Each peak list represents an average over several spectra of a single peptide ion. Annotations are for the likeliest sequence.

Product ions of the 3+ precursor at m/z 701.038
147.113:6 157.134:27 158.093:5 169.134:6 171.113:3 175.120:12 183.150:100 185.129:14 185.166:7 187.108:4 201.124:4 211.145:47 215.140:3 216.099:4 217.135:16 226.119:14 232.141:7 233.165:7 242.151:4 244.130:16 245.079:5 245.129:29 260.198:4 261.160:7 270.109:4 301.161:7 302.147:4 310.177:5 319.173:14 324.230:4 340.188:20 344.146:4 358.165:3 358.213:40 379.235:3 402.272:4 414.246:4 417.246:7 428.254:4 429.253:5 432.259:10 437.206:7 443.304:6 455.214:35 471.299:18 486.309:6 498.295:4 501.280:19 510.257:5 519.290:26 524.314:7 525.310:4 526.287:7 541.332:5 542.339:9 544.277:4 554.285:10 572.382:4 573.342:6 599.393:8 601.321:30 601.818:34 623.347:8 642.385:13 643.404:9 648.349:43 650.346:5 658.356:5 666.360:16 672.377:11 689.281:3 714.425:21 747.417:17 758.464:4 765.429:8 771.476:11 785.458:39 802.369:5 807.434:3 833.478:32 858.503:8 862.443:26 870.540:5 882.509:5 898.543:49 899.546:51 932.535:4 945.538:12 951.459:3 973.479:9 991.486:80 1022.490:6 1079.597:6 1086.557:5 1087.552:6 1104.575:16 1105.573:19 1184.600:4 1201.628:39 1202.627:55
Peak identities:
m/z 147.113: y1 +K
m/z 310.177: y2 +Y
m/z 510.257: y4 +AE
m/z 623.347: y5 +L
m/z 833.478: y7 +PI
m/z 417.246: y7^2+
m/z 932.535: y8 +V
m/z 261.160: b2 +IF
m/z 951.459: b9
m/z 1022.490: b10 +A
m/z 233.165: a2
ID: IFAEGAFSQAFVPILAEYK [high]
Formula: C102H149N21O27 | Share of listed intensity explained: 6% | Taxon: Escherichia coli | Order not shown by the fragments: I1-F2, A3-Q9, P13-I14, A16-E17

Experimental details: Taxonomy: Escherichia coli. Spectra were acquired by HCD fragmentation.